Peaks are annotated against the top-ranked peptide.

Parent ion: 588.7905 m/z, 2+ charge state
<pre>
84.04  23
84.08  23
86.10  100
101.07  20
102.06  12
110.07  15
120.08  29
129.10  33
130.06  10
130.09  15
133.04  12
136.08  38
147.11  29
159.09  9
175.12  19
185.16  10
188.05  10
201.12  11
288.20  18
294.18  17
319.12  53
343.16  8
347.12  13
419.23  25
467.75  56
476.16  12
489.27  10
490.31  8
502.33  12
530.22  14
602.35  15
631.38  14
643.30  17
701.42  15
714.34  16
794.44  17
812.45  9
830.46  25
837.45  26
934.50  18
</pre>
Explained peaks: [(147.11, "y(1) +K"), (489.27, "y(4) +DNI"), (602.35, "y(5) +I"), (701.42, "y(6) +V"), (830.46, "y(7) +E"), (347.12, "b(2) +C[+57.0215]W"), (476.16, "b(3) +E"), (129.10, "y(1)-18"), (130.09, "y(1)-17"), (812.45, "y(7)-18"), (133.04, "a(1)"), (319.12, "a(2)"), (343.16, "internal IDN"), (84.04, "imm E-18"), (84.08, "imm K-17"), (86.10, "imm L/I"), (102.06, "imm E"), (159.09, "imm W")]
Assignment: C[+57.0215]WEVIDNIK (high)
Formula: C52H81N13O16S; Monoisotopic mass: 1175.5645 Da; Precursor error: +1.7 ppm; Share of listed intensity explained: 50%; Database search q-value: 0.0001; Source protein: FSD1-like protein (Fsd1l, Q8BYN5); Protein's organism: Mus musculus; Measured neutral mass: 1175.566 Da; Stretches of unproven order: C1-W2, D6-I8
Probably co-isolated: DREELAQQYETILR [z=3] - y(1) 175.12, y(2) 288.20, y(4) 502.33, b(4) 530.22, y(5) 631.38, b(5) 643.30, b(6) 714.34, y(6) 794.44

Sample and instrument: organism=Mus musculus. Sample conditions: material: whole brain; genotype: microglia-specific Grb2 knockout (Cx3cr1-Cre Grb2 fl/fl); health: hydrocephalus. Enzymatic digestion was performed using trypsin. MS2 spectra: HCD, acquired on Q Exactive Plus.